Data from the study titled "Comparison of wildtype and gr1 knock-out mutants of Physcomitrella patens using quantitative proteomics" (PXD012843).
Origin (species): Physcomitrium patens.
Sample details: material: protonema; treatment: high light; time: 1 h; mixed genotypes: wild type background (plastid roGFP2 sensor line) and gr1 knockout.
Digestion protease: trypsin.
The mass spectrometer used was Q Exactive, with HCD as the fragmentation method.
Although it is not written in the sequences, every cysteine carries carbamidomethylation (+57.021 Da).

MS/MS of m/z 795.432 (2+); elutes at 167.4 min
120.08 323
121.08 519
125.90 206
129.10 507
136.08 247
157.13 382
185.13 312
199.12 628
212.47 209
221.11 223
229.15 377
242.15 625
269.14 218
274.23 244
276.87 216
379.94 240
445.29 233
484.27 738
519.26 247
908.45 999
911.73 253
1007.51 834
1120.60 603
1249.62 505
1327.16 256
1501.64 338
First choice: AIGVELVSFDEALAR
Posterior probability: 90%
Lower-ranked matches: none
Mods: none; Elemental formula: C71H116N18O23; Explained intensity: 44%; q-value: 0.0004; Neutral mass: 1588.849 Da; Residues whose order the peaks leave open: A1-I2, S8-R15
Explained peaks:
- imm(F), 120.08
- a(2), 157.13
- b(2), 185.13
- b(3), 242.15
- y(8), 908.45
- y(9), 1007.51
- y(10), 1120.60
- y(11), 1249.62